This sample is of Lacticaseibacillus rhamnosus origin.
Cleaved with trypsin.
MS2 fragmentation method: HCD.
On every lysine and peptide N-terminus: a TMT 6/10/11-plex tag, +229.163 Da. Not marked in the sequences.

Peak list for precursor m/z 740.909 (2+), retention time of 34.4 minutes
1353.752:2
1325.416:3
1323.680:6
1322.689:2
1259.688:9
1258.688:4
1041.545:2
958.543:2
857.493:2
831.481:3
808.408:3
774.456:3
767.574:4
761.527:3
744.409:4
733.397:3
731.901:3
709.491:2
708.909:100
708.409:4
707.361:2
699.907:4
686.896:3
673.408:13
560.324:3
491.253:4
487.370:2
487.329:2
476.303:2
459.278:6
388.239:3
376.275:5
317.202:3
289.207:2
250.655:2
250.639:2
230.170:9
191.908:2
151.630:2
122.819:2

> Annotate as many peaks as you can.
376.275: y1 +K
673.408: y4 +PAE
774.456: y5 +T
317.202: b1 +S
388.239: b2 +A
459.278: b3 +A
560.324: b4 +T
707.361: b5 +M[Oxidation]
808.408: b6 +T
857.493: y6-CH4SO
958.543: y7-CH4SO
744.409: b6-CH4SO
1041.545: b9-CH4SO
289.207: a1
708.909: parent-CH4SO++
731.901: parent-H2O++
230.170: tag ion

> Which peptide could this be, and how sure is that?
SAATM[Oxidation]TPAEK [99%]

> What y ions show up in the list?
y1, y4 and y5.

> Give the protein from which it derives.
Lipoprotein (BWR10_06545, A0A807REE4), residues 139 to 148; number of other genes with the same peptide: 2.